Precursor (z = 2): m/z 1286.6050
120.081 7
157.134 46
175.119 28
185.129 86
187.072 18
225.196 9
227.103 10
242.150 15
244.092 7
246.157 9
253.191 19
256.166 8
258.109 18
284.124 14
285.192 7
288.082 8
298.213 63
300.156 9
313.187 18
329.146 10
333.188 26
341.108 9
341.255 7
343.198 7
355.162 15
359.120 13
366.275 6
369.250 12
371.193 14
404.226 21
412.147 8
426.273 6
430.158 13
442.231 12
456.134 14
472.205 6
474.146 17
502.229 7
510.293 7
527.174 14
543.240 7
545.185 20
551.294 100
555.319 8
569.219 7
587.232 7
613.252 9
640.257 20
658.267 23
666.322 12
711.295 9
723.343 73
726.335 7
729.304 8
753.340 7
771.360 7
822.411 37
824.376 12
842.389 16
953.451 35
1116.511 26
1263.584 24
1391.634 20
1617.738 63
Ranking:
* AILAGEGDDLPEGAFYMVGDFASAR (99%)
PTMs: none
Elemental formula: C114H170N28O38S
Monoisotopic mass: 2571.1952 Da
Precursor error: +0.1 ppm
Share of listed intensity explained: 73%
Backbone bonds with an ion: 19 of 24
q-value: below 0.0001
Protein: ATP synthase subunit beta, mitochondrial (atp-2, P23704)
Protein positions: 481-505
Observed mass: 2571.195 Da
Residues whose order the peaks leave open: A1-I2, G7-D9, P11-E12, G13-A14
Peak annotations: y5 551.294, b2 185.129, y7 723.343, b3 298.213, y15 1617.738, a2 157.134, y8 822.411, y9 953.451, y1 175.119, y10 1116.511, y3 333.188, y11 1263.584, y4 404.226, y13 1391.634, internal AGE 258.109, internal GE 187.072, b9 842.389, internal PEGA 355.162, internal LAG 242.150, internal LAGE 371.193, internal PEG 284.124, internal GEGD 359.120, y6 666.322, b4 369.250, b9-H2O 824.376, internal PE 227.103, y2 246.157, b6 555.319, internal GDD 288.082, internal PEGAF 502.229, internal GEG 244.092, immonium F 120.081, a4 341.255, b5 426.273

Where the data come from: The sample originates from Neurospora crassa. The sample: strain: FGSC 2489; genotype: wild type; medium: Vogel's salts, pre-grown on 2% sucrose; treatment: D-galacturonic acid + L-rhamnose; dose: 1 mM each; time: 2 minute. The peptides come from proteins digested with trypsin. Spectrometer: Q Exactive.